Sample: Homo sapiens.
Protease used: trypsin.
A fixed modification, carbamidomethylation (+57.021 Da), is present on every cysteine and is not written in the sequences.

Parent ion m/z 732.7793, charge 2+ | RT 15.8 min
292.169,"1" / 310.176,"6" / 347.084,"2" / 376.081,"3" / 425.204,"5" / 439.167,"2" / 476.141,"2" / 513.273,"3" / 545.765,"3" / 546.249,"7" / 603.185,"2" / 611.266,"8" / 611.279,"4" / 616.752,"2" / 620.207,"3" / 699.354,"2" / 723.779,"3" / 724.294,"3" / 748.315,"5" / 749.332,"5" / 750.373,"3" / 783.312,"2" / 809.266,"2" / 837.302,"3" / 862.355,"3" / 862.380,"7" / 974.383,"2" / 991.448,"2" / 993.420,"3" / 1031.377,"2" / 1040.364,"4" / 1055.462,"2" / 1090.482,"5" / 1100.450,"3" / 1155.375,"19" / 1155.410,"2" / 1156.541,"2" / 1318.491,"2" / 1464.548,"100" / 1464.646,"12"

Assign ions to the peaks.
precursor: 1464.548
b9: 1155.375
y5: 611.266
y7: 862.380
y2: 310.176
y9: 1090.482
y3: 425.204
y6: 748.315
b8: 1040.364
precursor-H2O++: 723.779
a2: 347.084
y8-NH3: 974.383
b4: 603.185

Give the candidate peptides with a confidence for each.
  Y(+79.97)MVENHGEDYK | 0.99

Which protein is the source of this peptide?
Nucleolar protein 16 (NOP16, Q9Y3C1), residues 121 to 131.